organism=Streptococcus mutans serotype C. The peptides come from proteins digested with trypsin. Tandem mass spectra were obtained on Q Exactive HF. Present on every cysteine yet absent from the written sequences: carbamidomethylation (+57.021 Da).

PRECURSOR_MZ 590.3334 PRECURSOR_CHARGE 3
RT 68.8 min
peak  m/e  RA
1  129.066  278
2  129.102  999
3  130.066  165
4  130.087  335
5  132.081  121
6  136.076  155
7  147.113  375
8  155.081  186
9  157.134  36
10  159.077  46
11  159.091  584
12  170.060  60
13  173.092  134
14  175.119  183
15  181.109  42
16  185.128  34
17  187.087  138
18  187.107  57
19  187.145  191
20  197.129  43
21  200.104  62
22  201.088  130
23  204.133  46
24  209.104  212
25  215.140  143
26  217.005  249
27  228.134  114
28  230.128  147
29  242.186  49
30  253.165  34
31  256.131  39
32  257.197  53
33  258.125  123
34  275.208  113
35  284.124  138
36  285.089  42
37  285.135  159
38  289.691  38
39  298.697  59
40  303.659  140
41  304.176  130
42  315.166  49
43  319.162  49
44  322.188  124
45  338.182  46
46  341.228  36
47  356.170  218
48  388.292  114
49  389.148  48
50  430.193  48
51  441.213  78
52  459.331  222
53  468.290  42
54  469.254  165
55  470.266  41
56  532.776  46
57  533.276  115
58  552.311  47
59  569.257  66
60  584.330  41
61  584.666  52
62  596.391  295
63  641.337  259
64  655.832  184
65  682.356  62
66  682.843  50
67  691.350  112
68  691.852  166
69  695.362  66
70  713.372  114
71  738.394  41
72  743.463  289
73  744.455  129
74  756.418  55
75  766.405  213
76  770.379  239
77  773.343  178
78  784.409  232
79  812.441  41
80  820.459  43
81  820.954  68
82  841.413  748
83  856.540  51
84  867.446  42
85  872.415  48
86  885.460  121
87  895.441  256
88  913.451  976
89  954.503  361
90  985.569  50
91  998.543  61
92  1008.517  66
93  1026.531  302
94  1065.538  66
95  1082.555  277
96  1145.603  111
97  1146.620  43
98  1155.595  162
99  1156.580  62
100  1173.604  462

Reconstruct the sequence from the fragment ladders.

Taking the precursor at m/z 590.3334 with its charge of 3+, we get a neutral mass of 1767.978 Da.

y series from the C-terminal end, starting value H2O + H+ (19.018):
y1 147.113: +128.095 = K
y2 275.208: +128.095 = K
y3 388.292: +113.084 = L/I
y4 459.331: +71.039 = A
y5 596.391: +137.060 = H
y6 743.463: +147.072 = F
y7 856.540: +113.077 = L/I
y8 985.569: +129.029 = E
From: last y ion; to: whole peptide (MH+); difference: 783.42 = a stretch of undetermined residues

Take a proton (1.007) as the start and read the b series from the N-terminus:
b2 201.088: +200.081 = a gap that fits A + E (order open)
b4 470.266: +269.178 = a gap that fits L/I + R (order open)
b6 713.372: +243.106 = a gap that fits D + K, or G + W (order open)
b7 784.409: +71.037 = A
b8 913.451: +129.042 = E
b9 1026.531: +113.080 = L/I
b10 1173.604: +147.073 = F

From these steps alone: <gap 200.081><gap 269.178><gap 243.106>AELFHALKK. Read L as L or I.

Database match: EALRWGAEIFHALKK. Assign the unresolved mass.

The gap of 200.081 is EA, calculated 200.080.
The gap of 269.178 is LR, calculated 269.185.
The gap of 243.106 is WG, calculated 243.101.
Calculated mass 1767.978 Da; observed 1767.978 Da.

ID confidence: near certain, 99%
Peak labels: 147.113: y1 +K; 275.208: y2 +K; 388.292: y3 +L; 459.331: y4 +A; 596.391: y5 +H; 298.697: y5 2+; 743.463: y6 +F; 856.540: y7 +I; 985.569: y8 +E; 201.088: b2 +EA; 470.266: b4 +LR; 713.372: b6 +WG; 784.409: b7 +A; 913.451: b8 +E; 1026.531: b9 +I; 1173.604: b10 +F; 655.832: b11 2+ +H; 691.350: b12 2+ +A; 129.102: y1-H2O; 130.087: y1-NH3; 257.197: y2-H2O; 695.362: b6-H2O; 766.405: b7-H2O; 895.441: b8-H2O; 1008.517: b9-H2O; 1155.595: b10-H2O; 1156.580: b10-NH3; 682.356: b12-H2O 2+; 682.843: b12-NH3 2+; 173.092: a2; 756.418: a7; 885.460: a8; 998.543: a9; 1145.603: a10; 584.330: precursor-H2O 3+; 584.666: precursor-NH3 3+; 129.066: internal GA; 157.134: internal AL-CO; 181.109: internal HA-CO; 185.128: internal AL; 209.104: internal HA; 242.186: internal LK; 285.135: internal FH; 322.188: internal HAL; 341.228: internal ALR; 356.170: internal FHA; 469.254: internal IFHA; 159.091: imm W; 691.852: b12 2+ isotope
Apparently also in the isolation window: TLLNQDSQVGFSYDGK [z=3] - 204.133: y2; 215.140: b2; 319.162: y3; 569.257: y5; 773.343: y7; 872.415: y8